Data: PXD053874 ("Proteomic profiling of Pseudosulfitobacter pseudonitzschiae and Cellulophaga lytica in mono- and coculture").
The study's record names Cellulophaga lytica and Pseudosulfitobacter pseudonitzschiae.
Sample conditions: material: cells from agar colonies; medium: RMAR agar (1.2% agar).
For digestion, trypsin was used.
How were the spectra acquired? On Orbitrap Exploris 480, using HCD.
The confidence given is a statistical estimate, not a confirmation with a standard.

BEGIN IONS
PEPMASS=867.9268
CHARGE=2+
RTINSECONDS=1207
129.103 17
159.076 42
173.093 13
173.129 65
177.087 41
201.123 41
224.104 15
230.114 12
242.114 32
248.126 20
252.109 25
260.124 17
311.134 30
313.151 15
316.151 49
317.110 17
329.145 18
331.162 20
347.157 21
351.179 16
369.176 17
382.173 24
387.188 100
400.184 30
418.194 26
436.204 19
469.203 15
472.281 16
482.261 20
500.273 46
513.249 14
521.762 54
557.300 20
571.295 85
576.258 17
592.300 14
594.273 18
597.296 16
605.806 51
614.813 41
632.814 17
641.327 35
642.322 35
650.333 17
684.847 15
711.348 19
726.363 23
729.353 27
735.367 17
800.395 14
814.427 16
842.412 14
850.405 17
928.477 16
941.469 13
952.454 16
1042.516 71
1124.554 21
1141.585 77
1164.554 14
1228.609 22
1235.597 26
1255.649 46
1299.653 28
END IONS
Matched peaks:
387.19,b_4
571.30,b_11++
1141.59,b_11
1042.52,b_10
173.13,a_2
521.76,b_10++
605.81,b_12-H2O++
316.15,b_3
500.27,b_5
159.08,y_2-H2O
177.09,y_2
614.81,b_12++
201.12,b_2
641.33,b_13-H2O++
242.11,int AST-H2O
1299.65,b_13
418.19,y_5-H2O
1235.60,y_13
1228.61,b_12
347.16,int SAST
1124.55,b_11-NH3
248.13,y_3
331.16,y_4-H2O
482.26,b_5-H2O
436.20,y_5
594.27,y_7
260.12,int AST
650.33,b_13++
369.18,b_4-H2O
735.37,b_15-H2O++
576.26,y_7-H2O
814.43,b_8
928.48,b_9
684.85,b_14-H2O++
1164.55,y_12
513.25,b_10-NH3++
173.09,int TA
230.11,y_3-H2O
Best candidate: SIDAIAKDNNVSASTASA, 0.90
Modifications: none | Elemental formula: C70H119N21O30 | Calculated mass: 1733.8432 Da | Precursor error: -2.4 ppm | Bonds covered: 13 of 17 | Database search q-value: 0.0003 | Organism: Cellulophaga lytica | Measured neutral mass: 1733.839 Da